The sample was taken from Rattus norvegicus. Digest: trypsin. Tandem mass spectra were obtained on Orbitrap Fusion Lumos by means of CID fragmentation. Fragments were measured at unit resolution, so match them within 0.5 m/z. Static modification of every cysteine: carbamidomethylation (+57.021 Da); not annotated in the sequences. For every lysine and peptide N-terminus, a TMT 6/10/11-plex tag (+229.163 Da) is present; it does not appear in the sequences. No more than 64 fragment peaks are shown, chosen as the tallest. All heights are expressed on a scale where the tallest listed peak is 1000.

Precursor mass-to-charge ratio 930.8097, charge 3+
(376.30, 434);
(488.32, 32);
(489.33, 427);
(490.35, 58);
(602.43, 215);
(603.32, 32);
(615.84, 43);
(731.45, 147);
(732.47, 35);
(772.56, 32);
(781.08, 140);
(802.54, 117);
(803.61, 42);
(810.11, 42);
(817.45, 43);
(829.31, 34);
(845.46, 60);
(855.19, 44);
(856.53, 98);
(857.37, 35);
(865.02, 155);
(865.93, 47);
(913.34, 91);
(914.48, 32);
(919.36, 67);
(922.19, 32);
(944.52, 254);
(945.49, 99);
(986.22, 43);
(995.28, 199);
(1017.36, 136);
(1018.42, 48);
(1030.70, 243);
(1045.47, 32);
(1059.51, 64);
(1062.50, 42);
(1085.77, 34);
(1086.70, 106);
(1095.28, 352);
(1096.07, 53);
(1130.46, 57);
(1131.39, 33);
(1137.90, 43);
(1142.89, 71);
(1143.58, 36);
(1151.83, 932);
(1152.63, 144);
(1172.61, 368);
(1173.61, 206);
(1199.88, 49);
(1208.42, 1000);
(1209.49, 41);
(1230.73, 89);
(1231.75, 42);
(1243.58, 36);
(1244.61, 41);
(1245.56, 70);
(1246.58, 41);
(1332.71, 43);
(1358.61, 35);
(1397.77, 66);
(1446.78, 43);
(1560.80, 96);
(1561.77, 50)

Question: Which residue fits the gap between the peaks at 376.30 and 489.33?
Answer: With a residue mass of 113.08, leucine or isoleucine (L/I) matches the gap of 113.03.

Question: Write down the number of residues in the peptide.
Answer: It has 21 residues.

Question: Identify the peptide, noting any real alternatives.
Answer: GVEGSWVDICNNPAMEAEILK
P(correct): 0.99
Also possible: none

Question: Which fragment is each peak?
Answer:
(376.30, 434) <y1>;
(488.32, 32) <?>;
(489.33, 427) <y2>;
(490.35, 58) <y2 isotope>;
(602.43, 215) <y3>;
(603.32, 32) <y3 isotope>;
(615.84, 43) <y9^2>;
(731.45, 147) <y4>;
(732.47, 35) <y4 isotope>;
(772.56, 32) <?>;
(781.08, 140) <b12^2>;
(802.54, 117) <y5>;
(803.61, 42) <y5 isotope>;
(810.11, 42) <y12^2>;
(817.45, 43) <a6>;
(829.31, 34) <?>;
(845.46, 60) <b6>;
(855.19, 44) <?>;
(856.53, 98) <?>;
(857.37, 35) <?>;
(865.02, 155) <b14^2>;
(865.93, 47) <?>;
(913.34, 91) <?>;
(914.48, 32) <?>;
(919.36, 67) <?>;
(922.19, 32) <?>;
(944.52, 254) <b7>;
(945.49, 99) <b7 isotope>;
(986.22, 43) <?>;
(995.28, 199) <b16^2>;
(1017.36, 136) <?>;
(1018.42, 48) <?>;
(1030.70, 243) <b17^2>;
(1045.47, 32) <?>;
(1059.51, 64) <b8>;
(1062.50, 42) <y7>;
(1085.77, 34) <?>;
(1086.70, 106) <?>;
(1095.28, 352) <b18^2>;
(1096.07, 53) <?>;
(1130.46, 57) <?>;
(1131.39, 33) <?>;
(1137.90, 43) <?>;
(1142.89, 71) <?>;
(1143.58, 36) <?>;
(1151.83, 932) <b19^2>;
(1152.63, 144) <?>;
(1172.61, 368) <b9>;
(1173.61, 206) <b9 isotope>;
(1199.88, 49) <?>;
(1208.42, 1000) <b20^2>;
(1209.49, 41) <?>;
(1230.73, 89) <y9>;
(1231.75, 42) <y9 isotope>;
(1243.58, 36) <?>;
(1244.61, 41) <?>;
(1245.56, 70) <?>;
(1246.58, 41) <?>;
(1332.71, 43) <b10>;
(1358.61, 35) <?>;
(1397.77, 66) <?>;
(1446.78, 43) <b11>;
(1560.80, 96) <b12>;
(1561.77, 50) <b12 isotope>

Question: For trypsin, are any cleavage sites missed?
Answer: None present.

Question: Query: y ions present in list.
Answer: y1, y2, y3, y4, y5, y7, y9 and y12.

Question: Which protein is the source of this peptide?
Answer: Long-chain-fatty-acid--CoA ligase 4 (Acsl4, O35547), residues 631 to 651.

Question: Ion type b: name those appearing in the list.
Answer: b6, b7, b8, b9, b10, b11, b12, b14, b16, b17, b18, b19 and b20.